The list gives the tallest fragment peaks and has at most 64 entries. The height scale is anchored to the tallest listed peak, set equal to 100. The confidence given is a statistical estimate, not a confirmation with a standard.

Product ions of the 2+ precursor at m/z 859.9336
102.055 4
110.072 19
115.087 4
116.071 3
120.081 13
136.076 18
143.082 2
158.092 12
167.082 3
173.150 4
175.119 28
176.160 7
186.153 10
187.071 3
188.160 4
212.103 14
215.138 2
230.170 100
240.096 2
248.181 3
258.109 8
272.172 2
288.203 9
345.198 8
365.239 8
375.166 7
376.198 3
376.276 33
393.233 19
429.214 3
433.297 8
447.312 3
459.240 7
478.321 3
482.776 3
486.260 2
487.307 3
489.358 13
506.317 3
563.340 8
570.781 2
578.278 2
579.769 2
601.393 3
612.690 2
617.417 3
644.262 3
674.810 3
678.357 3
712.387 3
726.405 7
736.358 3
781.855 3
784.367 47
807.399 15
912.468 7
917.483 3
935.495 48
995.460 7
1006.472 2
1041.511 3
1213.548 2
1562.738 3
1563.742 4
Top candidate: [TMT6plex]-YLGYAN[Deamidated]EVGEAFR (near certain, 99%)
Modifications: a TMT 6/10/11-plex tag on the N-terminus and deamidation on N6; Molecular formula: C76[13C]4H116N17[15N]O24; Theoretical neutral mass: 1717.8514 Da; Precursor error: +0.7 ppm; Cleavages seen: 7 of 12; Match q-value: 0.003; Taxon: Mus musculus
Peak identities: {"tag ion": 230.170, "y1": 175.119, "b1": 393.233, "Y immonium": 136.076, "y7": 807.399, "F immonium": 120.081, "y1-NH3": 158.092, "internal GEA": 258.109, "b3": 563.340, "a1": 365.239, "b6": 912.468, "b4": 726.405, "E immonium": 102.055, "b2": 506.317, "y6": 678.357, "y3-NH3": 376.198, "a2": 478.321, "b7": 1041.511, "y11": 1213.548, "internal GEA-H2O": 240.096}

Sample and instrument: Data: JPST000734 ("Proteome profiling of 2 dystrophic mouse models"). Sample source (organism): Mus musculus. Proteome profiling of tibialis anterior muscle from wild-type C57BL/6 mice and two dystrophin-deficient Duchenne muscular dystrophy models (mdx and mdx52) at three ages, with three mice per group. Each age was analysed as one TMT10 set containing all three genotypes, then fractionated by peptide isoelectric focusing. The sample: strain: C57BL/6 background; material: tibialis anterior muscle; health: mixed: healthy and Duchenne muscular dystrophy models; time: 80 weeks of age; multiplexed genotypes: wild type, mdx, mdx52 (3 mice each); fraction: IEF fraction 14. The protease used was trypsin. Acquired on Q Exactive with HCD.